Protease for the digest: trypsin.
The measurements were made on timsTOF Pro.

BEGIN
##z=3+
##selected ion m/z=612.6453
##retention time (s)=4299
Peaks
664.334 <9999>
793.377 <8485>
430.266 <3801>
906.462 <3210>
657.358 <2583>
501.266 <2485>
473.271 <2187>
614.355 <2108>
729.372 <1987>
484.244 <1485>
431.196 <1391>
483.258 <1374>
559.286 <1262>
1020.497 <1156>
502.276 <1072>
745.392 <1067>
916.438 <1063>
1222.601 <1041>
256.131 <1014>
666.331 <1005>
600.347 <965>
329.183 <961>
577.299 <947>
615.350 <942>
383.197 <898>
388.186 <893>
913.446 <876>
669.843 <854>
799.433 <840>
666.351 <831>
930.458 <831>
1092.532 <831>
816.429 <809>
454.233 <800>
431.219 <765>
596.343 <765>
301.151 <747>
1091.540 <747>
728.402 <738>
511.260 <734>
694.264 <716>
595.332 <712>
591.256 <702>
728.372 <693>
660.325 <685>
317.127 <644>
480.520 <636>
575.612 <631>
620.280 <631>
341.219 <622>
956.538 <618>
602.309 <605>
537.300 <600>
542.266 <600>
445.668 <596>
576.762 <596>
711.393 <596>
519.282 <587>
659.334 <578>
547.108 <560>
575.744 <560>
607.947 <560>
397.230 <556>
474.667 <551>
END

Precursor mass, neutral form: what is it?
Evaluating 3 × (m/z − 1.00728) gives 1834.914 Da.

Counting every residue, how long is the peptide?
The peptide is 17 residues long.

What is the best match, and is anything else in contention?
  SSVNLLMANLESM(ox)PVSK [very high, 99%]

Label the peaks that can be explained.
256.131 = b3-H2O, 301.151 = internal SVN, 317.127 = internal MAN, 341.219 = internal NLL, 388.186 = b4, 430.266 = y4, 431.196 = internal SM(ox)PV, 473.271 = a5, 483.258 = b5-H2O, 484.244 = b5-NH3, 501.266 = b5, 559.286 = y5-H2O, 577.299 = y5, 596.343 = b6-H2O, 614.355 = b6, 659.334 = y12-H2O(2+), 664.334 = y6, 728.372 = b7-NH3, 745.392 = b7, 793.377 = y7, 816.429 = b8, 906.462 = y8, 913.446 = b9-NH3, 1020.497 = y9, 1091.540 = y10

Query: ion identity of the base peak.
m/z 664.334 is due to y6, that is, the last 6 residues (SMPVSK), charge 1+.